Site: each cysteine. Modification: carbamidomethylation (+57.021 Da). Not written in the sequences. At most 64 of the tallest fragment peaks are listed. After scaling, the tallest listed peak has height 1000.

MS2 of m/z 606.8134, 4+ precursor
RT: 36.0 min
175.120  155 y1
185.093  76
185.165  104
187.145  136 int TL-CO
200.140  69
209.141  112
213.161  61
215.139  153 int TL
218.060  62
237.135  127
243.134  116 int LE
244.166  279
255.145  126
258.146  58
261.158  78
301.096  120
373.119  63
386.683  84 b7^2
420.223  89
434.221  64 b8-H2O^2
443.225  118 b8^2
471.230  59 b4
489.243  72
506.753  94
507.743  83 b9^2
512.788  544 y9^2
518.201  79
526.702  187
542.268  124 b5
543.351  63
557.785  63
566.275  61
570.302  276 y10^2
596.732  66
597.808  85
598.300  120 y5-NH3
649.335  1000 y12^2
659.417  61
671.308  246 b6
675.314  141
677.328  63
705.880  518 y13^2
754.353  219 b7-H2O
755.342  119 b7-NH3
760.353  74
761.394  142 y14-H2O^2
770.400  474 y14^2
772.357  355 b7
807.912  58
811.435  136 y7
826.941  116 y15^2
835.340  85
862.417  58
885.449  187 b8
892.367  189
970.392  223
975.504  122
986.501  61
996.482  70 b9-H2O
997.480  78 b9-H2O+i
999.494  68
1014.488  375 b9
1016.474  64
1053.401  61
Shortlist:
1. RQEGAETLELSADGRPVTTHTR (prob. 0.99)
Elemental formula: C99H166N34O37
Theoretical neutral mass: 2423.2153 Da
Mass error: +3.8 ppm
Bond coverage: 11 of 21
Species: Mus musculus
Residues whose order the peaks leave open: R1-G4, S11-A12, G14-R15, P16-T21

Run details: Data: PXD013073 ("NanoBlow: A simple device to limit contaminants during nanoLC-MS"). Organism(s): Mus musculus. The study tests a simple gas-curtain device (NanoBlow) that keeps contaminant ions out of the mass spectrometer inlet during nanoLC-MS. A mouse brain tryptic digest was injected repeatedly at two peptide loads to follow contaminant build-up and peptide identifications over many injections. Conditions of this sample: material: brain tryptic digest; dose: 100 ng peptide injected. The digesting enzyme was trypsin. Spectra were recorded on Q Exactive using HCD fragmentation.